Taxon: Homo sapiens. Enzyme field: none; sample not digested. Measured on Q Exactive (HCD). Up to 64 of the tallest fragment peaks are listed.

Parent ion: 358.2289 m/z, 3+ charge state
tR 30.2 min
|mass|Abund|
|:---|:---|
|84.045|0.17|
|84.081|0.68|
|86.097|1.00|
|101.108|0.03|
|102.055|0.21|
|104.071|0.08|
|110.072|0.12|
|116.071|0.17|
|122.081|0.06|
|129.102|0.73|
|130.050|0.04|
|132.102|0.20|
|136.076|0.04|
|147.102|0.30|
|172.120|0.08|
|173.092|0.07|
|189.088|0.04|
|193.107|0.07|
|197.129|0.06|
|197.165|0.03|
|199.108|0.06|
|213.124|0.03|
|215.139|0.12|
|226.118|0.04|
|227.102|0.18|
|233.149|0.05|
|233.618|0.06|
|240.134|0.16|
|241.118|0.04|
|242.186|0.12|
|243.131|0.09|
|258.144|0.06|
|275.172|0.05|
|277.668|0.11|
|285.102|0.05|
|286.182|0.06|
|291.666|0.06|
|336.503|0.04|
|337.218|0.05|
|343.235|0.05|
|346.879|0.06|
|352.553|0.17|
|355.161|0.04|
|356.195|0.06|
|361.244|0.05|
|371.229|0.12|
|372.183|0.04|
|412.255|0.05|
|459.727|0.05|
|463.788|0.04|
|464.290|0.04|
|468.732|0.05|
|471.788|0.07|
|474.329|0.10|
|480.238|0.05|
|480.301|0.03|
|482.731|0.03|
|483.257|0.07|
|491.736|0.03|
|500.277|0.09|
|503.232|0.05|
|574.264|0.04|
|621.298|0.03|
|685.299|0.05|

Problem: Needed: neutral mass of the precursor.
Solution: 1071.665 Da, which is the difference m/z − 1.00728 multiplied by 3.

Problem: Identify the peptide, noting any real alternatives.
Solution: KENKVLKTL (confident)

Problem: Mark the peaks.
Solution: 84.05 = immonium E-H2O, 84.08 = immonium K-NH3, 86.10 = immonium L/I, 101.11 = a1, 102.06 = immonium E, 132.10 = y1, 172.12 = y3-H2O^2, 215.14 = y2-H2O, 233.15 = y2, 240.13 = b2-H2O, 241.12 = b2-NH3, 258.14 = b2, 291.67 = b5-NH3^2, 343.24 = y3-H2O, 352.55 = precursor-NH3^3, 355.16 = b3-NH3, 361.24 = y3, 372.18 = b3, 412.26 = b7-NH3^2, 463.79 = y8-H2O^2, 464.29 = y8-H2O^2 M+1, 474.33 = y4, 483.26 = b4-NH3, 500.28 = b4

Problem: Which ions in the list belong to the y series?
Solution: y1, y2, y3 and y4.

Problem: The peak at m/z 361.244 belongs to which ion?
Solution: Peak m/z 361.244 -> y3: the last 3 residues (KTL), charge 1+.